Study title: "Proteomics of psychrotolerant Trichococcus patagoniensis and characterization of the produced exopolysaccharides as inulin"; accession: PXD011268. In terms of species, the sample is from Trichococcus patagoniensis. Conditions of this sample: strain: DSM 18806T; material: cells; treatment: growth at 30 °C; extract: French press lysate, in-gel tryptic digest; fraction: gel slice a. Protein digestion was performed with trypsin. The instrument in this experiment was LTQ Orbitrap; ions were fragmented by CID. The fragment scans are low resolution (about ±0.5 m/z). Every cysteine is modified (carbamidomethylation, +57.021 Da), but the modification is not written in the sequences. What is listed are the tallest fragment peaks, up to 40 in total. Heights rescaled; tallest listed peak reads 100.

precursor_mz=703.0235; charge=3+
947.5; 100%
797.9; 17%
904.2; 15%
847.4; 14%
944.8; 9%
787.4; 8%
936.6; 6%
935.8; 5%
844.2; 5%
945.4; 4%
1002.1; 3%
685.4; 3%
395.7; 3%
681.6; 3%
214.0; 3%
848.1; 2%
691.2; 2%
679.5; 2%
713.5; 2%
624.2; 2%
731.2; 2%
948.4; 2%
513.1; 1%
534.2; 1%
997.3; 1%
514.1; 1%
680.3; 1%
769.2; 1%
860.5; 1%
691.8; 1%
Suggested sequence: NVSLVGDFTEWKPVEMQK (confidence 0.90)
Modified residues: none | Theoretical neutral mass: 2106.0456 Da | Mass error: +1.5 ppm | Explained intensity: 68% | Cleavages seen: 5 of 17 | Organism: Trichococcus patagoniensis | Precursor neutral mass: 2106.049 Da | Stretches of unproven order: N1-V2, G6-D7, F8-K18
Fragment matches: y13 2+ = 797.9, y14 2+ +V = 847.4, y15 2+ +L = 904.2, y16 2+ +S = 947.5, b2 +NV = 214.0, b7 = 685.4